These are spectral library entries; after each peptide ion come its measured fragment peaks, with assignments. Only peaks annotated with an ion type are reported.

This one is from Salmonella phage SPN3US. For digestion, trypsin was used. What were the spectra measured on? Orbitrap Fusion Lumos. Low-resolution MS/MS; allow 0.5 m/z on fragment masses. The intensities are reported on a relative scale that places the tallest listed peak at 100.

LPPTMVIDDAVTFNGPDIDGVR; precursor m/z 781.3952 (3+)
120.11(100)(imm(F)) 175.17(40)(y1)
183.23(52)(a2) 211.16(31)(b2)
331.23(56)(y3) 386.21(35)(y7 2+)
446.28(36)(y4) 559.26(39)(y5)
639.34(55)(b6) 752.46(29)(b7)
771.37(51)(y7) 828.37(91)(y8)
925.39(27)(y9-NH3) 942.38(83)(y9)
943.37(27)(y9 13C) 982.44(32)(b9)
1053.41(61)(b10) 1089.46(25)(y10)
1190.49(26)(y11)
ID confidence: 99%